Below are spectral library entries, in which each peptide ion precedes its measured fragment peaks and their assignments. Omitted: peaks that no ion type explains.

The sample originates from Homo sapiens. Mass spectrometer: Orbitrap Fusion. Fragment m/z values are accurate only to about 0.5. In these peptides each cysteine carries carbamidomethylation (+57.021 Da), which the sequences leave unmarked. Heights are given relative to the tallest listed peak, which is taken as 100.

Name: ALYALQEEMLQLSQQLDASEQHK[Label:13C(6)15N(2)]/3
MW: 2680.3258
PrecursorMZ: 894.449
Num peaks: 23
157.0 78 a2
185.1 90 b2
292.2 27 y2
348.1 100 b3
419.2 53 b4
420.1 36 y3
631.3 27 y11-NH3++ or y11-H2O++
636.3 32 y5
707.3 80 y6
822.4 62 y7
935.4 50 y8
936.4 38 y8 isotope
1011.6 29 y17++
1058.0 36 b19-H2O++
1063.5 38 y9
1064.4 30 y9 isotope
1067.4 26 b19++ or y18-NH3++
1174.5 38 y10-NH3
1278.5 91 y11
1279.5 82 y11 isotope
1391.6 48 y12
1392.7 47 y12 isotope
1519.6 27 y13
Estimated confidence: 0.99

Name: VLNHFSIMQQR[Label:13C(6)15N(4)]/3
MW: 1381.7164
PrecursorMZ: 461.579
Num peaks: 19
157.1 19 y2++
185.1 100 y1
233.1 17 b4++
295.1 17 y2-H2O
313.2 22 y2
406.2 19 b7++
423.2 19 y3-H2O
424.2 19 y3-NH3
441.2 59 y3
528.8 18 y8++
572.3 80 y4
573.3 23 y4 isotope
680.3 18 b6-H2O
685.4 25 y5
698.3 18 b6
772.4 77 y6
773.3 24 y6 isotope
919.5 68 y7
920.4 33 y7 isotope
Estimated confidence: 0.99